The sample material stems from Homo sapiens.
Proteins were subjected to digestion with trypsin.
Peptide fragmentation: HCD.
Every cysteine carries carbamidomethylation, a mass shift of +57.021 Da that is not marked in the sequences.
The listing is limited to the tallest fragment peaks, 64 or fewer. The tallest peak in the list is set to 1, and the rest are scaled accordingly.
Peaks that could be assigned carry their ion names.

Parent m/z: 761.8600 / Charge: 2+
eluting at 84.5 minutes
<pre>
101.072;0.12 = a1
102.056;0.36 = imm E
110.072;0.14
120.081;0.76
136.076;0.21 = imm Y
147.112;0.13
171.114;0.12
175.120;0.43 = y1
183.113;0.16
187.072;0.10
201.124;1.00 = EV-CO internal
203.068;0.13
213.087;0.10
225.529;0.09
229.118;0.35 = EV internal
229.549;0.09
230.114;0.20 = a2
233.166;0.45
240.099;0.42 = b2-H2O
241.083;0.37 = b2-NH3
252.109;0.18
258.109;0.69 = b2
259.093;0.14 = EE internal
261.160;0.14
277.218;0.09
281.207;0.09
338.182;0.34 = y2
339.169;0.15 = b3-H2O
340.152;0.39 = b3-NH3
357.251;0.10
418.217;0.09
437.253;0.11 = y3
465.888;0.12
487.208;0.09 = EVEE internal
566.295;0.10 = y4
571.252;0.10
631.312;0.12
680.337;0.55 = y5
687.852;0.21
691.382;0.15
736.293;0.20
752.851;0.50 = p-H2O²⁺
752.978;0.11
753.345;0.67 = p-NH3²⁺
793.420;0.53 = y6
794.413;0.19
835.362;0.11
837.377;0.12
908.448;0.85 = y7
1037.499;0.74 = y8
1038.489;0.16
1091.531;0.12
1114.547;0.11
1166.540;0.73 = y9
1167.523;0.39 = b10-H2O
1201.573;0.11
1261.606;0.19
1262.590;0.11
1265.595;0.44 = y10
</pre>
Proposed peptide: QEVEEN[Deamidated]LNEVYR
Certainty: secure
Elemental formula: C64H99N17O26
Monoisotopic mass: 1521.6947 Da
Bond coverage: 10 of 11
Protein: Integrin beta-4 (ITGB4, P16144)
Organism: Homo sapiens
Neutral mass: 1521.705 Da
Order not fixed by the main ion series: Q1-E2